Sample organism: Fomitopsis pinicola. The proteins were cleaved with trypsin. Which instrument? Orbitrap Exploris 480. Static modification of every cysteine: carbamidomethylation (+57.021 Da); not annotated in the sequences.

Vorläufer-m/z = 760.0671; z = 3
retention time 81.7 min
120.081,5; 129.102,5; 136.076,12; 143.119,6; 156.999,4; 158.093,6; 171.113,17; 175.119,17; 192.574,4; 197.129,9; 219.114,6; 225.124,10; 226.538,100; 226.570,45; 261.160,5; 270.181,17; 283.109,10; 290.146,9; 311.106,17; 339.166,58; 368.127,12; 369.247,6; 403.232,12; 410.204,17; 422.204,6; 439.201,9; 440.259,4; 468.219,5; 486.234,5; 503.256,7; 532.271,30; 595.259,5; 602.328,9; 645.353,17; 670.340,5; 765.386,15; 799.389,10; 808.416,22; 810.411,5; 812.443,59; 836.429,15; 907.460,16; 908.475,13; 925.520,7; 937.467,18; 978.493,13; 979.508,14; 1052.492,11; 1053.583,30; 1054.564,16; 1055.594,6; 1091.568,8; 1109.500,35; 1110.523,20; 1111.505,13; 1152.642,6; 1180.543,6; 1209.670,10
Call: VAVVTGGGSGIGTMIAAAYVQNGGK [high, 90%]
Modifications: none
Elemental formula: C98H164N28O32S
Theoretical neutral mass: 2277.1787 Da
Error: +0.3 ppm
Matched intensity: 23%
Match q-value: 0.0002
Source protein: NAD-binding protein (FOMPIDRAFT_76463, S8FUQ4)
Protein positions: 18-42
Observed mass: 2277.179 Da
Marked peaks: 129.102 y1-H2O+, 136.076 immonium Y, 143.119 a2+, 171.113 b2+, 261.160 y3+, 270.181 b3+, 369.247 b4+, 410.204 y8-NH3++, 486.234 y5-NH3+, 503.256 y5+, 602.328 y6+, 670.340 y22+++, 765.386 y7+, 810.411 y17-H2O++, 836.429 y8+, 907.460 y9+, 978.493 y10+, 1054.564 y23++, 1091.568 y11+
Likely co-fragmented peptide: M[+15.9949]YGVGAIPWSPLGR/2 at m/z 760.39, with 175.119 y1+, 311.106 b2+, 368.127 b3+, 812.443 y7+, 925.520 y8+, 1053.583 y10+, 1209.670 y12+